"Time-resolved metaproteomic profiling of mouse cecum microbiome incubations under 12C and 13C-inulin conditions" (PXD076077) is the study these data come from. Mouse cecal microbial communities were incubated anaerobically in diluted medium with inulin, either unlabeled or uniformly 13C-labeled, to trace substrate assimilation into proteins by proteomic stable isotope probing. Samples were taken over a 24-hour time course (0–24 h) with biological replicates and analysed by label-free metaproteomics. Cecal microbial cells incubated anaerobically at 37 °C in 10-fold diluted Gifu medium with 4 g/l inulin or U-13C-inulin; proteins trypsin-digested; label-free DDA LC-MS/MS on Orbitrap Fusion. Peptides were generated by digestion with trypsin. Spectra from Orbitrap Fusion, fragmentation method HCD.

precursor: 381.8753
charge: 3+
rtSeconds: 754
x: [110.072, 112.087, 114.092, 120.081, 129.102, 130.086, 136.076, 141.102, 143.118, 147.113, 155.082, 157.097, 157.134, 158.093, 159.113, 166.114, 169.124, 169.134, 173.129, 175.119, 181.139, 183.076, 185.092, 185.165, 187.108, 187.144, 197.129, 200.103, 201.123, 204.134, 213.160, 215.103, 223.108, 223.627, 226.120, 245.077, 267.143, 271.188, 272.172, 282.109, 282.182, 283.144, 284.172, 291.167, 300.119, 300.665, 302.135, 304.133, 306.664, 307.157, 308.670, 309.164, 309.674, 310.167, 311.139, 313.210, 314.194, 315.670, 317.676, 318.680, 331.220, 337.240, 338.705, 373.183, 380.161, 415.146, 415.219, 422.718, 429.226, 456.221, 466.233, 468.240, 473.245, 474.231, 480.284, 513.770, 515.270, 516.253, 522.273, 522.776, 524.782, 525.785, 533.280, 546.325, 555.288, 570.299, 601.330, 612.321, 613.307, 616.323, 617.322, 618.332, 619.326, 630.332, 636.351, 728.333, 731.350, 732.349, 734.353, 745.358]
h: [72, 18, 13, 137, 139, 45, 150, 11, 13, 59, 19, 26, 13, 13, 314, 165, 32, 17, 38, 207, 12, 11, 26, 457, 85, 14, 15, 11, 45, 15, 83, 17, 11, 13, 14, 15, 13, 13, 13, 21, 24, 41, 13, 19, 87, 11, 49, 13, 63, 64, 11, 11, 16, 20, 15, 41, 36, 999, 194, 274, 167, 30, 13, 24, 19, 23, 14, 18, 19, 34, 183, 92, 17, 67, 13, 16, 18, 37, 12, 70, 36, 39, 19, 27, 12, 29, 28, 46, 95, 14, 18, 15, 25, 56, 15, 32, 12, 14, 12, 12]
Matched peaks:
- 175.119: y1 +R
- 331.220: y2 +R
- 166.114: y2²⁺
- 223.627: y3²⁺ +D
- 533.280: y4 +S
- 267.143: y4²⁺
- 630.332: y5 +P
- 315.670: y5²⁺
- 745.358: y6 +D
- 373.183: y6²⁺
- 422.718: y7²⁺ +V
- 466.233: y8²⁺ +S
- 522.776: y9²⁺ +L
- 213.160: b2 +VL
- 158.093: y1-NH3
- 313.210: y2-H2O
- 314.194: y2-NH3
- 515.270: y4-H2O
- 516.253: y4-NH3
- 612.321: y5-H2O
- 613.307: y5-NH3
- 306.664: y5-H2O²⁺
- 307.157: y5-NH3²⁺
- 728.333: y6-NH3
- 513.770: y9-H2O²⁺
- 282.182: b3-H2O
- 185.165: a2
- 157.097: int(PS-CO)
- 159.113: int(SV-CO)
- 173.129: int(LS-CO)
- 185.092: int(PS)
- 187.108: int(SV)
- 201.123: int(LS)
- 215.103: int(VD)
- 282.109: int(DPS-H2O)
- 300.119: int(DPS)
- 302.135: int(SVD)
- 415.146: int(DPSD)
- 415.219: int(LSVD)
- 456.221: int(PSDR)
- 112.087: imm. R-NH3
Call: VLSVDPSDRR
Confidence: 99%
Mods: none
Molecular formula: C47H82N16O17
Precursor mass error: -0.3 ppm
Intensity explained: 64%
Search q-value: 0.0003
Precursor neutral mass: 1142.604 Da